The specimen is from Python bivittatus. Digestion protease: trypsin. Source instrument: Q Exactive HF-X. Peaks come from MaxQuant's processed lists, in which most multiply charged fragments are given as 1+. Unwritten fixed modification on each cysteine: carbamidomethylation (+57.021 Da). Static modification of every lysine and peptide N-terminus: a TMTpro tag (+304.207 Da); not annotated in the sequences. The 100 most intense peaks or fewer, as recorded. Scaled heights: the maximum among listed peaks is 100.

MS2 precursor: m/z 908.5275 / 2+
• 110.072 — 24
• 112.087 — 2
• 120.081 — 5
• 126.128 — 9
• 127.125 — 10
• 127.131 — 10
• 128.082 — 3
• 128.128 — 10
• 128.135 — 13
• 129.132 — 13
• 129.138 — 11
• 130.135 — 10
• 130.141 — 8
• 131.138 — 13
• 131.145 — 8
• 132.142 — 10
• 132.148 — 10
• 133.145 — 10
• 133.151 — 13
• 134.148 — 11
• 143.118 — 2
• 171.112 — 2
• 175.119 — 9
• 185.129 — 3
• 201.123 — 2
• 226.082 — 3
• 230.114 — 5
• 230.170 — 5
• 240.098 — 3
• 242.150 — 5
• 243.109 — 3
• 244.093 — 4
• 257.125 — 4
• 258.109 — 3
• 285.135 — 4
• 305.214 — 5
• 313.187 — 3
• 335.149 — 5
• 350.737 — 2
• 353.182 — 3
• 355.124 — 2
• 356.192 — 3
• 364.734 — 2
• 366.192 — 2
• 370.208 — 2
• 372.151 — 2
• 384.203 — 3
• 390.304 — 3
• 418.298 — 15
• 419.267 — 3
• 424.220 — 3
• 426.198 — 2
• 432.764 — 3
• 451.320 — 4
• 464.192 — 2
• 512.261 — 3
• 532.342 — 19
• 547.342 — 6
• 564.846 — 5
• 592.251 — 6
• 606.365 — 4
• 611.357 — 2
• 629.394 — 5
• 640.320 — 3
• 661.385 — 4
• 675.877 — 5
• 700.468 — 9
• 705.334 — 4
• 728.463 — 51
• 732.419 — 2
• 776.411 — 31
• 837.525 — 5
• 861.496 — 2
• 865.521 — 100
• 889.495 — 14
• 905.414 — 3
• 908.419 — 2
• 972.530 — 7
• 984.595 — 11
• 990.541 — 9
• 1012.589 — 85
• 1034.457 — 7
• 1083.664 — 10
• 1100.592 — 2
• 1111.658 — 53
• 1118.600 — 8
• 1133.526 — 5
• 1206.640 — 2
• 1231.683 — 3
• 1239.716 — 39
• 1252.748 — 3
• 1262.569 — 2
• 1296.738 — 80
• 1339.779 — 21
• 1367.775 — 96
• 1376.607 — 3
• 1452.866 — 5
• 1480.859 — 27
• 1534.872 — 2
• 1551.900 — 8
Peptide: LNPVHFVQGALAVF (near certain, 99%)
PTMs: only the fixed ones
Error: +2.0 ppm
Explained intensity: 81%
Species: Python bivittatus
Measured neutral mass: 1815.040 Da
Cleavage: one end was not made by the enzyme
Identified fragments: 110.072 -> immonium H | 120.081 -> immonium F | 126.128 -> tag reporter | 127.125 -> tag reporter | 127.131 -> tag reporter | 128.128 -> tag reporter | 128.135 -> tag reporter | 129.132 -> tag reporter | 129.138 -> tag reporter | 130.135 -> tag reporter | 130.141 -> tag reporter | 131.138 -> tag reporter | 131.145 -> tag reporter | 132.142 -> tag reporter | 132.148 -> tag reporter | 133.145 -> tag reporter | 133.151 -> tag reporter | 134.148 -> tag reporter | 143.118 -> int(AV-CO) | 171.112 -> int(AV) | 185.129 -> int(AL) | 242.150 -> int(GAL) | 257.125 -> int(QGA) | 285.135 -> int(HF) | 305.214 -> cleaved tag | 313.187 -> int(GALA) | 356.192 -> int(VQGA) | 370.208 -> int(QGAL) | 384.203 -> int(VHF) | 390.304 -> a1 | 418.298 -> b1 | 512.261 -> int(HFVQ) | 532.342 -> b2 | 611.357 -> b8-H2O^2 | 629.394 -> b3 | 675.877 -> b10-NH3^2 | 700.468 -> a4 | 728.463 -> b4 | 732.419 -> b11-NH3^2 | 837.525 -> a5 | 865.521 -> b5 | 984.595 -> a6 | 1012.589 -> b6 | 1083.664 -> a7 | 1111.658 -> b7 | 1239.716 -> b8 | 1296.738 -> b9 | 1339.779 -> a10 | 1367.775 -> b10 | 1452.866 -> a11 | 1480.859 -> b11 | 1534.872 -> b12-NH3 | 1551.900 -> b12